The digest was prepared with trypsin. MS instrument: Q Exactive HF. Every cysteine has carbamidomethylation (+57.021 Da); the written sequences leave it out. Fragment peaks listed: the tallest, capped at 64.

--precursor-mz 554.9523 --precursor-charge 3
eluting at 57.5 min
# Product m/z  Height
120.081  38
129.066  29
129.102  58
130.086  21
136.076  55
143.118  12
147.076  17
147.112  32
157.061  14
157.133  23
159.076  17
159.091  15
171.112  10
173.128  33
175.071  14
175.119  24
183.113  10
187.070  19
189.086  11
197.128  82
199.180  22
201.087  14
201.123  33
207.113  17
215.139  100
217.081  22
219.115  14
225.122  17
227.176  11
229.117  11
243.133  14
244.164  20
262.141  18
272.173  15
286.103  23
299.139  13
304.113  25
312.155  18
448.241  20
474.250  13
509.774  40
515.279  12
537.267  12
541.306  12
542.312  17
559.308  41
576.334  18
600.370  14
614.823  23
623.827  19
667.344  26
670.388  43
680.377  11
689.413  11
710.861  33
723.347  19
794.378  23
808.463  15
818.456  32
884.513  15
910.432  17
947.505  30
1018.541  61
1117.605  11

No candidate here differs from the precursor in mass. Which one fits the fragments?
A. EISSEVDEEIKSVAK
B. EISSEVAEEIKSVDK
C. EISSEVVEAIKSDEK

The answer is B, EISSEVAEEIKSVDK. How many b and y ions match? 10 for A, 16 for B and 9 for C.

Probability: 99%
Fragment assignments:
| m/z | ion |
|---|---|
| 215.139 | a2 |
| 1018.541 | y9 |
| 129.102 | y1-H2O |
| 559.308 | y10²⁺ |
| 509.774 | y9²⁺ |
| 710.861 | y13²⁺ |
| 147.112 | y1 |
| 818.456 | y7 |
| 947.505 | y8 |
| 667.344 | y12²⁺ |
| 304.113 | internal SSE |
| 286.103 | internal SSE-H2O |
| 614.823 | y11-H2O²⁺ |
| 130.086 | y1-NH3 |
| 448.241 | y4 |
| 623.827 | y11²⁺ |
| 576.334 | y5 |
| 262.141 | y2 |
| 312.155 | b3-H2O |
| 225.122 | b2-H2O |
| 243.133 | b2 |
| 474.250 | y8²⁺ |
| 689.413 | y6 |
| 1117.605 | y10 |